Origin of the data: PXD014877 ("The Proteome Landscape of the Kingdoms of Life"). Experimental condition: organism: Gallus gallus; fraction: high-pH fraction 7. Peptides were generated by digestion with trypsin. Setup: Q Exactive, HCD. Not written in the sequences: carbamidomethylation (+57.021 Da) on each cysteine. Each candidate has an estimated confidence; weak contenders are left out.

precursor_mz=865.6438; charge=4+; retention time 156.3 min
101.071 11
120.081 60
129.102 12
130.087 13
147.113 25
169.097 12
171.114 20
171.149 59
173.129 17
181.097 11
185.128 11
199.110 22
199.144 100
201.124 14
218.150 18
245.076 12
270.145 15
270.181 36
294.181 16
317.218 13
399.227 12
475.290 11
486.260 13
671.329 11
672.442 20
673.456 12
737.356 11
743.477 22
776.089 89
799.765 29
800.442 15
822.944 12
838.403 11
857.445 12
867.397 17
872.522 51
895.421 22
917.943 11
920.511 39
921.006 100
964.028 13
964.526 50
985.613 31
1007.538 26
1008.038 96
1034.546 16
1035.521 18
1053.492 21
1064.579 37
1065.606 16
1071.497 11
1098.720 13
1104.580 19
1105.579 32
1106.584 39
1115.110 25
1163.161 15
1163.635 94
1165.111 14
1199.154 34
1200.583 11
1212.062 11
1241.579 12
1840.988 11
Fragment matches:
- imm Q, 101.071
- imm F, 120.081
- y1-H2O, 129.102
- y1-NH3, 130.087
- y1, 147.113
- a2, 173.129
- b2, 201.124
- y4, 475.290
- y6, 737.356
- y7, 838.403
- y8, 895.421
- y10, 1053.492
- y22-NH3(2+), 1212.062
First choice: VTDESSGCALTCAQFHPDGLIFGTGTM[Oxidation]DSQIK (confidence 60%)
Neutral mass: 3458.546 Da